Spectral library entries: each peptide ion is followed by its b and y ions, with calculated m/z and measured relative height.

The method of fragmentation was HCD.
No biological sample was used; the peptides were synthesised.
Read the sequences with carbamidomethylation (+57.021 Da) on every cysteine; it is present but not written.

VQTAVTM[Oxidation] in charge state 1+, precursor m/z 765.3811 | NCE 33
166.053;300 (y1),
228.134;609 (b2),
267.101;999 (y2),
329.182;360 (b3),
366.169;190 (y3),
400.219;490 (b4),
437.206;50 (y4),
499.287;100 (b5),
538.254;80 (y5)

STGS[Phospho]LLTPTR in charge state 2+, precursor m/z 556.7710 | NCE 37
175.119;380 (y1),
189.087;250 (b2),
373.219;819 (y3),
474.267;999 (y4),
587.351;979 (y5),
700.435;190 (y6)

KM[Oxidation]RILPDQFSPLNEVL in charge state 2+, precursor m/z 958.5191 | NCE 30
132.102;50 (y1),
231.170;90 (y2),
432.239;30 (b3),
474.256;50 (y4),
545.323;70 (b4),
573.310;50 (b9 2+),
616.826;160 (b10 2+),
658.407;509 (b5),
665.353;80 (b11 2+),
684.393;350 (y6),
721.895;200 (b12 2+),
771.425;110 (y7),
778.916;260 (b13 2+),
843.438;999 (b14 2+),
870.487;360 (b7),
892.972;689 (b15 2+),
998.545;80 (b8),
1046.552;30 (y9),
1145.614;170 (b9),
1232.646;240 (b10),
1258.631;90 (y11),
1442.782;40 (b12)

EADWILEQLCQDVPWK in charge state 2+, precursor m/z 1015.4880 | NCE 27
147.113;40 (y1),
316.114;120 (b3),
333.192;60 (y2),
430.245;999 (y3),
502.193;200 (b4),
529.313;110 (y4),
587.290;80 (y9 2+),
615.277;190 (b5),
644.340;50 (y5),
728.361;100 (b6),
772.399;50 (y6),
857.404;70 (b7),
932.429;180 (y7),
985.463;60 (b8),
1045.514;130 (y8),
1098.547;70 (b9),
1173.572;160 (y9),
1258.577;10 (b10),
1302.615;220 (y10),
1415.699;310 (y11),
1501.663;30 (b12),
1528.783;70 (y12),
1600.731;30 (b13)

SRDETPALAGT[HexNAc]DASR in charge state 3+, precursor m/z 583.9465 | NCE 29
175.119;150 (y1),
244.140;70 (b2),
262.151;110 (y2),
333.188;999 (y3),
343.659;60 (b6 2+),
359.167;160 (b3),
379.177;250 (b7 2+),
435.719;400 (b8 2+),
448.215;170 (y4),
471.238;220 (b9 2+),
488.210;290 (b4),
589.258;400 (b5),
757.348;979 (b7),
870.432;999 (b8),
941.469;440 (b9),
998.490;60 (b10)

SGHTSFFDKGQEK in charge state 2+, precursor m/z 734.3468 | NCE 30
147.113;143 (y1),
276.155;214 (y2),
282.120;999 (b3),
383.167;642 (b4),
461.235;428 (y4),
470.199;214 (b5),
589.330;714 (y5),
593.791;71 (y10 2+),
617.268;143 (b6),
661.294;285 (b12 2+),
662.320;999 (y11 2+),
690.831;143 (y12 2+),
704.357;214 (y6),
764.336;143 (b7),
851.426;428 (y7),
879.363;357 (b8),
998.494;428 (y8),
1007.458;143 (b9),
1085.526;856 (y9),
1186.574;999 (y10),
1192.538;143 (b11),
1321.581;71 (b12)

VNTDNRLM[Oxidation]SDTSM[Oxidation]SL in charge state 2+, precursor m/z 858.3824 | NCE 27
132.102;60 (y1),
214.119;490 (b2),
219.134;450 (y2),
315.166;120 (b3),
366.169;669 (y3),
430.193;130 (b4),
453.201;370 (y4),
480.732;20 (b8 2+),
544.236;30 (b5),
554.249;240 (y5),
581.761;90 (b10 2+),
632.285;220 (b11 2+),
643.789;40 (y11 2+),
669.276;70 (y6),
675.801;190 (b12 2+),
700.337;320 (b6),
749.319;240 (b13 2+),
751.827;260 (y13 2+),
756.308;260 (y7),
792.835;300 (b14 2+),
808.848;160 (y14 2+),
813.421;420 (b7),
903.343;130 (y8),
960.457;999 (b8),
1016.427;60 (y9),
1047.489;240 (b9),
1162.516;629 (b10),
1172.529;50 (y10),
1263.563;729 (b11),
1286.572;250 (y11),
1350.595;539 (b12),
1401.599;100 (y12),
1497.631;170 (b13),
1502.646;150 (y13)

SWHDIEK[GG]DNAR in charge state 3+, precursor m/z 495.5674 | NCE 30
175.119;130 (y1),
246.156;160 (y2),
263.606;20 (b4 2+),
274.119;190 (b2),
359.186;100 (y5 2+),
360.199;460 (y3),
411.178;150 (b3),
423.707;20 (y6 2+),
475.226;999 (y4),
480.249;50 (y7 2+),
505.738;50 (b7 2+),
526.204;410 (b4),
537.762;30 (y8 2+),
606.292;679 (y9 2+),
639.289;260 (b5),
699.331;40 (y10 2+),
717.364;220 (y5),
768.331;220 (b6),
846.406;80 (y6),
959.490;80 (y7),
1074.517;60 (y8)

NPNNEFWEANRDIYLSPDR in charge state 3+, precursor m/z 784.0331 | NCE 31
175.119;529 (y1),
212.103;380 (b2),
326.146;140 (b3),
387.199;130 (y3),
440.189;60 (b4),
474.231;240 (y4),
567.799;50 (y9 2+),
569.231;60 (b5),
587.315;220 (y5),
624.820;180 (y10 2+),
660.339;539 (y11 2+),
686.805;10 (b11 2+),
724.860;679 (y12 2+),
750.378;280 (y6),
817.900;999 (y13 2+),
863.462;190 (y7),
891.434;939 (y14 2+),
955.955;400 (y15 2+),
978.489;90 (y8),
1012.977;849 (y16 2+),
1030.977;20 (b17 2+),
1069.998;579 (y17 2+),
1118.525;70 (y18 2+)

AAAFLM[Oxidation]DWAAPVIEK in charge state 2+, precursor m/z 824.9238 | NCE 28
143.081;120 (b2),
147.113;90 (y1),
214.119;450 (b3),
276.155;230 (y2),
361.187;290 (b4),
389.239;290 (y3),
474.271;170 (b5),
488.308;30 (y4),
585.361;999 (y5),
588.292;90 (y10 2+),
621.307;140 (b6),
644.834;190 (y11 2+),
656.398;599 (y6),
718.368;150 (y12 2+),
727.435;579 (y7),
736.333;140 (b7),
753.887;70 (y13 2+),
913.514;390 (y8),
922.413;210 (b8),
993.450;160 (b9),
1028.541;689 (y9),
1064.487;190 (b10),
1175.577;859 (y10),
1288.661;440 (y11),
1435.729;80 (y12)

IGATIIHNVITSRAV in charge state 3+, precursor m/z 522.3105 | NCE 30
118.086;50 (y1),
171.113;190 (b2),
242.150;30 (b3),
343.198;80 (b4),
345.224;20 (y3),
410.737;40 (b8 2+),
432.257;50 (y4),
456.282;20 (b5),
498.783;200 (y9 2+),
533.304;180 (y5),
555.325;120 (y10 2+),
611.867;90 (y11 2+),
646.388;160 (y6),
662.391;170 (y12 2+),
688.904;30 (b13 2+),
697.909;290 (y13 2+),
726.420;999 (y14 2+),
745.457;80 (y7),
820.468;20 (b8),
859.500;160 (y8),
919.536;40 (b9),
996.559;170 (y9),
1109.643;60 (y10)

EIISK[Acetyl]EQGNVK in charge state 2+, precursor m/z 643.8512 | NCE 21
147.113;130 (y1),
243.134;450 (b2),
246.181;80 (y2),
356.218;170 (b3),
360.224;50 (y3),
417.246;220 (y4),
422.730;50 (y7 2+),
443.250;40 (b4),
466.246;400 (y8 2+),
522.788;949 (y9 2+),
545.304;190 (y5),
579.330;30 (y10 2+),
613.356;50 (b5),
674.347;470 (y6),
742.398;40 (b6),
844.452;210 (y7),
870.457;40 (b7),
927.478;10 (b8),
931.484;999 (y8),
1041.521;30 (b9),
1044.568;460 (y9),
1140.589;90 (b10)

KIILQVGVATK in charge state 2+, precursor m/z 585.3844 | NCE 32
147.113;132 (y1),
242.186;156 (b2),
248.160;205 (y2),
319.198;193 (y3),
355.270;144 (b3),
376.755;24 (b7 2+),
418.266;60 (y4),
468.354;72 (b4),
475.287;301 (y5),
574.356;265 (y6),
596.413;36 (b5),
695.481;48 (b6),
702.414;301 (y7),
752.503;72 (b7),
815.499;578 (y8),
851.571;84 (b8),
922.608;72 (b9),
928.583;999 (y9),
1023.656;36 (b10),
1041.667;289 (y10)